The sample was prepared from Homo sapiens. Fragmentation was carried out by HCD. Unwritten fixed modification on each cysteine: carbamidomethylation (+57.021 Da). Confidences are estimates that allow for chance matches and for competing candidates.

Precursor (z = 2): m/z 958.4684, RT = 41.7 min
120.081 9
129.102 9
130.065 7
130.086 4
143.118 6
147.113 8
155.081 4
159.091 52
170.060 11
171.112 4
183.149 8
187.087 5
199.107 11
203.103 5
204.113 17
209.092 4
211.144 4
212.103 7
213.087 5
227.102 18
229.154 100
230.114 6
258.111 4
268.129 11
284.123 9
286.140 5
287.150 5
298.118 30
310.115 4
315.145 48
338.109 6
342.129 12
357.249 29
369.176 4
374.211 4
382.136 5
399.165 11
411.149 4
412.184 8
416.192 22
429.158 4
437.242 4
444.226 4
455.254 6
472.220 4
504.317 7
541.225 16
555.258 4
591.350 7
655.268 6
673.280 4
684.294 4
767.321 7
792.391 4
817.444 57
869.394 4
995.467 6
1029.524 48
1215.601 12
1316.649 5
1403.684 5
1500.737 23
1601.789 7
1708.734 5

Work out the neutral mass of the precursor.
In daltons, 1914.922, from (m/z − 1.00728) × 2.

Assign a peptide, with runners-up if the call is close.
WQTPSTWPDPESFPLK
Confidence in the match: 99%

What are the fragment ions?
817.444 y7 | 159.091 imm(W) | 1029.524 y9 | 315.145 b2 | 298.118 b2-NH3 | 357.249 y3 | 1500.737 y13 | 416.192 b3 | 227.102 internal PE | 1215.601 y10 | 342.129 internal DPE | 268.129 internal TPS-H2O | 199.107 internal TP | 399.165 b3-NH3 | 120.081 imm(F) | 129.102 y1-H2O | 183.149 internal PL-CO | 147.113 y1 | 504.317 y4 | 591.350 y5 | 1601.789 y14 | 212.103 internal QT-H2O | 230.114 internal QT | 287.150 a2 | 286.140 internal TPS | 213.087 internal PD | 1403.684 y12 | 1316.649 y11 | 211.144 internal PL | 673.280 internal PDPESF | 792.391 y14-H2O++ | 171.112 internal TP-CO | 684.294 b6-NH3 | 472.220 internal PSTW | 869.394 b7-H2O | 209.092 internal PE-H2O | 429.158 internal DPES | 130.086 y1-NH3

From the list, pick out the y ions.
y1, y3, y4, y5, y7, y9, y10, y11, y12, y13 and y14.

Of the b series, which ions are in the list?
b2 and b3.